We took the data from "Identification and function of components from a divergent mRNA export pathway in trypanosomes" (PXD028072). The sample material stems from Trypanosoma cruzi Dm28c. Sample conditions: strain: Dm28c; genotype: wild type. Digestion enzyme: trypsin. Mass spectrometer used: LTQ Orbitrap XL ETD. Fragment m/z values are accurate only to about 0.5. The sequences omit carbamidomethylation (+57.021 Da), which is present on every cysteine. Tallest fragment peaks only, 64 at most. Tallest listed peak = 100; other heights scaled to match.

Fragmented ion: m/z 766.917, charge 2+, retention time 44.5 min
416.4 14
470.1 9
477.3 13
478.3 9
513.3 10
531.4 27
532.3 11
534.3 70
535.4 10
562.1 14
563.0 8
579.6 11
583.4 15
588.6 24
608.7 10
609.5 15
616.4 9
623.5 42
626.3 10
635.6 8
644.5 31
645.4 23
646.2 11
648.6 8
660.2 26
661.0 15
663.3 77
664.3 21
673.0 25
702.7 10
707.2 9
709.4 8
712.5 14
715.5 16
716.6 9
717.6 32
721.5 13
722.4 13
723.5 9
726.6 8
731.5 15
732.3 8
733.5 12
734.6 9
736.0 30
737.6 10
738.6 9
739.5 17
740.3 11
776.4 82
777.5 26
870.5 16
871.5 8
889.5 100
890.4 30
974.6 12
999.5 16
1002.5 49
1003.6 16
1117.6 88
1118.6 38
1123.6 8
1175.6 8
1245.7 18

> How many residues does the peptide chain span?
It contains 14 residues.

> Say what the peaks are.
y4 at 477.3 | b5-H2O at 513.3 | b5 at 531.4 | b5 isotope at 532.3 | y5 at 534.3 | y5 isotope at 535.4 | a6 at 616.4 | y11 2+ at 623.5 | b6-H2O at 626.3 | b6 at 644.5 | y6 at 663.3 | y6 isotope at 664.3 | y12 2+ at 673.0 | b7-H2O at 739.5 | y7 at 776.4 | y7 isotope at 777.5 | b8 at 870.5 | y8 at 889.5 | y8 isotope at 890.4 | b9 at 999.5 | y9 at 1002.5 | y9 isotope at 1003.6 | y10 at 1117.6 | y10 isotope at 1118.6 | y11 at 1245.7

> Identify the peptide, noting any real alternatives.
STVKDILLEGSTNR
Probability correct: 0.99